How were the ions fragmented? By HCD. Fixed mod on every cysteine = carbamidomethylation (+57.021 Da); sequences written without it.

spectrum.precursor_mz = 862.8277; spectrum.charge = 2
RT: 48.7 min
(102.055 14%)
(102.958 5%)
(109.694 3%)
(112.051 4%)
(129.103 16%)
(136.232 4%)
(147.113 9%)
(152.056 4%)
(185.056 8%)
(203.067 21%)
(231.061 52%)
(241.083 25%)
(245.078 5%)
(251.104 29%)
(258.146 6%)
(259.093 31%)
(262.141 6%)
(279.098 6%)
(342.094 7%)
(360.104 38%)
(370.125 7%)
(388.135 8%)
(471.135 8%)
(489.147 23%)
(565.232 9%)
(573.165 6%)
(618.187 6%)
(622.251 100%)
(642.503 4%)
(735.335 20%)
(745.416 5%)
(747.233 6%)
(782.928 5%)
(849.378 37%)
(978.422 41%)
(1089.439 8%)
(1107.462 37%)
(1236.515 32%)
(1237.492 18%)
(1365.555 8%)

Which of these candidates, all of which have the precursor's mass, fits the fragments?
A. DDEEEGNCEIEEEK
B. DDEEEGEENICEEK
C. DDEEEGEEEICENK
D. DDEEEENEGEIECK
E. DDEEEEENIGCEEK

E, DDEEEEENIGCEEK. Totals of matched b and y ions: 8 for A, 9 for B, 8 for C, 11 for D and 14 for E.

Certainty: very high, 99%
Matched peaks:
- y(1), 147.113
- y(4), 565.232
- y(5), 622.251
- y(6), 735.335
- y(7), 849.378
- y(8), 978.422
- y(9), 1107.462
- y(10), 1236.515
- y(11), 1365.555
- b(2), 231.061
- b(3), 360.104
- b(4), 489.147
- b(5), 618.187
- b(6), 747.233
- y(1)-18, 129.103
- y(2)-18, 258.146
- b(3)-18, 342.094
- b(4)-18, 471.135
- a(2), 203.067
- internal EE-18, 241.083
- internal DE, 245.078
- internal EE, 259.093
- internal EEE-18, 370.125
- internal EEE, 388.135
- E immonium, 102.055